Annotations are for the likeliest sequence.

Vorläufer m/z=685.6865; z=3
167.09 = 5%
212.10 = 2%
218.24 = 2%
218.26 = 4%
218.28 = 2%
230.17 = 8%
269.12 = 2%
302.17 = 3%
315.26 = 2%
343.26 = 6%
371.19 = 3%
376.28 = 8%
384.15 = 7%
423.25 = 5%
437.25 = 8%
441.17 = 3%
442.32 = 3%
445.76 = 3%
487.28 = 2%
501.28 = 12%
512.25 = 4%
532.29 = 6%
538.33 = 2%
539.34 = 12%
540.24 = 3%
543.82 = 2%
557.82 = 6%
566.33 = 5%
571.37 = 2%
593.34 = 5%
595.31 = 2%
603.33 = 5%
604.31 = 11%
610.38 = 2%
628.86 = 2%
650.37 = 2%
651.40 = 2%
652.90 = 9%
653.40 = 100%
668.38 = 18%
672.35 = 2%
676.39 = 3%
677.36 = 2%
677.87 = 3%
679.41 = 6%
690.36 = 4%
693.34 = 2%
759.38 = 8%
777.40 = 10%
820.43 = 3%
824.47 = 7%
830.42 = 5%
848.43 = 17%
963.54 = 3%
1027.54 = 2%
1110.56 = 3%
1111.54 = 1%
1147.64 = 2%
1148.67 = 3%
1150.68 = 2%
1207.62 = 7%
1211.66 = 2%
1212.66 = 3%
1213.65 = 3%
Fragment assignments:
y1 +K[+229.1629]	376.28
y2 +Y	539.34
y3 +E	668.38
y5 +GV	824.47
y9	1110.56
y10 +P	1207.62
y10 2+	604.31
b4	532.29
b5 +A	603.33
b6 +S	690.36
b7 +S	777.40
b8 +A	848.43
y3-H2O	650.37
y10-H2O 2+	595.31
b6-H2O	672.35
b7-H2O	759.38
b8-H2O	830.42
a8	820.43
internal PGG	212.10
internal PGGG	269.12
internal PGGGD	384.15
internal PGGGDG	441.17
whole tag	230.17
First choice: [+229.1629]-SSGAASSAPGGGDGVEYK[+229.1629] [99%]
Calculated mass: 2054.0322 Da
Precursor mass error: +2.7 ppm
Explained intensity: 38%
Order not fixed by the main ion series: S1-A4, G10-D13, G14-V15

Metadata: The material is from Rattus norvegicus. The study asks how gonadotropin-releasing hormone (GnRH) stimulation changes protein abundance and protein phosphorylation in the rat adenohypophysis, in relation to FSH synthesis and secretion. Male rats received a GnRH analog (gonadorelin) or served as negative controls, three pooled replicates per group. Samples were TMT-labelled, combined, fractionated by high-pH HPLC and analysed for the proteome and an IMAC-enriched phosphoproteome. Sample details: material: adenohypophysis; multiplexed conditions: negative control and GnRH (gonadorelin) treated. Enzyme used for proteolysis: trypsin. Measured on Q Exactive HF (HCD).